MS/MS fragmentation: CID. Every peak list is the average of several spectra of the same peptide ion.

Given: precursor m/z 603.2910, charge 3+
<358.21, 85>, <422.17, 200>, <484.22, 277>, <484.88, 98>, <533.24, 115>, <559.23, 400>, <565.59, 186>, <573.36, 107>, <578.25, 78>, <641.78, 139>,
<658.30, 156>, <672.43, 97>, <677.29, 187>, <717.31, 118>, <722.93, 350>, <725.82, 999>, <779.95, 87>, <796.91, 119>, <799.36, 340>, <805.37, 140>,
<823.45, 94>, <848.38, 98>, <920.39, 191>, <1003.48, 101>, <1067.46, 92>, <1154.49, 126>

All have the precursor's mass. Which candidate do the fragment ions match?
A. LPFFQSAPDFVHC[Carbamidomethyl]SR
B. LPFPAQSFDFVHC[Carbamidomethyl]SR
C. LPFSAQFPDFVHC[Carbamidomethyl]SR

Candidate B, LPFPAQSFDFVHC[Carbamidomethyl]SR.

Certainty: 0.99
Fragment matches: 422.17: y3, 559.23: y4, 658.30: y5, 805.37: y6, 920.39: y7, 1067.46: y8, 1154.49: y9, 641.78: y10²⁺, 677.29: y11²⁺, 725.82: y12²⁺, 484.22: y12³⁺, 799.36: y13²⁺, 533.24: y13³⁺, 565.59: y14³⁺, 358.21: b3, 1003.48: b9, 717.31: y12-NH3²⁺